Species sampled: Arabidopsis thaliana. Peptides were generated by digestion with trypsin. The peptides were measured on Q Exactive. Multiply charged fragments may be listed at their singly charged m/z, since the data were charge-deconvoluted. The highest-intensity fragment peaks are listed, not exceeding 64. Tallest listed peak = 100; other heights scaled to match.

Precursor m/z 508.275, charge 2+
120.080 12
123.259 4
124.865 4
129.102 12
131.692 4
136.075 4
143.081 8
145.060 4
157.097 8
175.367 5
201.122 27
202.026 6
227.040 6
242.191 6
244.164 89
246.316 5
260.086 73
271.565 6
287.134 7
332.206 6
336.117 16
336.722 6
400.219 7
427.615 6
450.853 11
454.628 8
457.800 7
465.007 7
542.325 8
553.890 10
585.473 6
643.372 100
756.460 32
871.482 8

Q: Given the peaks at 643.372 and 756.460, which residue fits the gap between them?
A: Here the gap is 113.088, a match for leucine or isoleucine (L/I) with its residue mass of 113.084.

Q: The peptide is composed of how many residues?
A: A total of 10 residues.

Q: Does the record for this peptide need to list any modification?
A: None to report.

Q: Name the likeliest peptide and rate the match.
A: SGDITQGLPK
Certainty: 99%

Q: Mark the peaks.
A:
643.372 → y6
244.164 → y2
260.086 → b3
756.460 → y7
129.102 → y1-H2O
871.482 → y8
542.325 → y5
287.134 → int. TQG
400.219 → int. ITQG
145.060 → b2

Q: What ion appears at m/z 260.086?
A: m/z 260.086, ion b3, the first 3 residues (SGD), charge 1+.

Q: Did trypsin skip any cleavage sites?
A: Zero.

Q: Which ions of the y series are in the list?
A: y2, y5, y6, y7 and y8.

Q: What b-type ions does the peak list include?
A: b2 and b3.